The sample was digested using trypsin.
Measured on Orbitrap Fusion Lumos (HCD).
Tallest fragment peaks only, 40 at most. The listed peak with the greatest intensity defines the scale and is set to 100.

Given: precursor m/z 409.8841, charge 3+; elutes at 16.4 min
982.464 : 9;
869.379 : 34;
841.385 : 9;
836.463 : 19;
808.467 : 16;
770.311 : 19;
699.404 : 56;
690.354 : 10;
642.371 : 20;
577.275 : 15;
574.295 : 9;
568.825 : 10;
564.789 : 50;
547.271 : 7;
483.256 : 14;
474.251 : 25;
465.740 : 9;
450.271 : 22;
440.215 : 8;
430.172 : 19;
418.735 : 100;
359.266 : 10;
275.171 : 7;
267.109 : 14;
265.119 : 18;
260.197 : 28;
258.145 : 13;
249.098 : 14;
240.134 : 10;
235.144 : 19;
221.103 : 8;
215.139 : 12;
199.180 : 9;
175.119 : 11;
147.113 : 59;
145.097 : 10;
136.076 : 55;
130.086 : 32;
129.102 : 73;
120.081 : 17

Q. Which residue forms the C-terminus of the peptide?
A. Lysine, i.e. K.

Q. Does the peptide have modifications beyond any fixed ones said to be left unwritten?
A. No modification to report.

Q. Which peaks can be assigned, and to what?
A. 147.113 y1 +K; 260.197 y2 +L; 359.266 y3 +V; 699.404 y7; 836.463 y8 +H; 418.735 y8^2; 483.256 y9^2 +E; 564.789 y10^2 +Y; 869.379 b8; 129.102 y1-H2O; 130.086 y1-NH3; 474.251 y9-H2O^2; 235.144 a2; 841.385 a8; 249.098 int. EH-H2O; 267.109 int. EH; 430.172 int. YEH; 136.076 imm Y

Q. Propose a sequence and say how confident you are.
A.
1. VYEHGGPEVLK [high]

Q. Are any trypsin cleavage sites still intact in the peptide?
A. There are none.

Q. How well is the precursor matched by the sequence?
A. Theoretical m/z 409.8838; mass error +0.8 ppm.

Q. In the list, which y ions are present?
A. y1, y2, y3, y7, y8, y9 and y10.

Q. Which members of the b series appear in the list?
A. b8.